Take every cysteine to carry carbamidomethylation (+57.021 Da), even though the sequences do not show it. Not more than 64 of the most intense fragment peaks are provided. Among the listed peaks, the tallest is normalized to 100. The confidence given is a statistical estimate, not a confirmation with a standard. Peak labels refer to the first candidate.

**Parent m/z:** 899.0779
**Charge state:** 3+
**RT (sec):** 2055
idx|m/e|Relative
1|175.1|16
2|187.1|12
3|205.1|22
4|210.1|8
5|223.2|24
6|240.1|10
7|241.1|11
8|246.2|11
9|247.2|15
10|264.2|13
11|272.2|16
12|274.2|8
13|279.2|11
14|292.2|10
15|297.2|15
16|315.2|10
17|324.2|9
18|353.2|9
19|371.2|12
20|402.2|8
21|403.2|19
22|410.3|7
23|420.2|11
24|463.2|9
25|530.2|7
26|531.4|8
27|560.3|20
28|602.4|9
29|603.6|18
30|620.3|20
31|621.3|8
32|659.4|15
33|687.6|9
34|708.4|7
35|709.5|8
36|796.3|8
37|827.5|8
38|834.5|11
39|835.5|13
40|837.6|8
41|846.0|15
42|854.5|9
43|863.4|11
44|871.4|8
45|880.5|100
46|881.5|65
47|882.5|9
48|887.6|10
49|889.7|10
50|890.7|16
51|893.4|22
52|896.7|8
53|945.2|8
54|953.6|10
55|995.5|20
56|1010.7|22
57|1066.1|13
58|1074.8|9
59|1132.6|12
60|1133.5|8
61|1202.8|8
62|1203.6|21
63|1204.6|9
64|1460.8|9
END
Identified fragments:
y(1) +R: 175.1
y(3) 2+ +AY: 205.1
y(5) +PN: 620.3
y(7) +PY: 880.5
y(8) +D: 995.5
y(9) +H: 1132.6
y(10) +A: 1203.6
y(12) 2+ +GI: 687.6
y(13) +S: 1460.8
y(15) 2+ +TE: 846.0
y(16) 2+ +T: 896.7
y(17) 2+ +N: 953.6
y(18) 2+ +N: 1010.7
y(19) 2+ +Q: 1074.8
y(21) 2+ +QQ: 1202.8
b(2) +QY: 292.2
b(3) +Q: 420.2
y(7)-NH3: 863.4
y(16)-H2O 2+: 887.6
b(2)-H2O: 274.2
b(3)-H2O: 402.2
b(3)-NH3: 403.2
b(4)-H2O: 530.2
a(2): 264.2
y(10) 2+ or y(5)-H2O: 602.4
prec-H2O 3+: 893.4
y(5) isotope: 621.3
y(7) isotope: 881.5
y(9) isotope: 1133.5
y(10) isotope: 1204.6
Best candidate: QYQQQNNTTESGIAHDPYPNAYR [99%]
Mods: none | Molecular formula: C115H167N35O41 | Precursor error: +2.2 ppm | Intensity explained: 57% | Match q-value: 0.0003 | Protein match: Ubiquitin-like domain-containing protein (Tb09.160.0370, Q38G04) | Protein's organism: Trypanosoma brucei

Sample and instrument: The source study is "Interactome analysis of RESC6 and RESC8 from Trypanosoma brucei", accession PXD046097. Material from Trypanosoma brucei was analysed. Cleavage enzyme: trypsin. Fragment spectra were generated by HCD and measured on Orbitrap Fusion Lumos. Expect fragment mass errors of up to 0.5 m/z.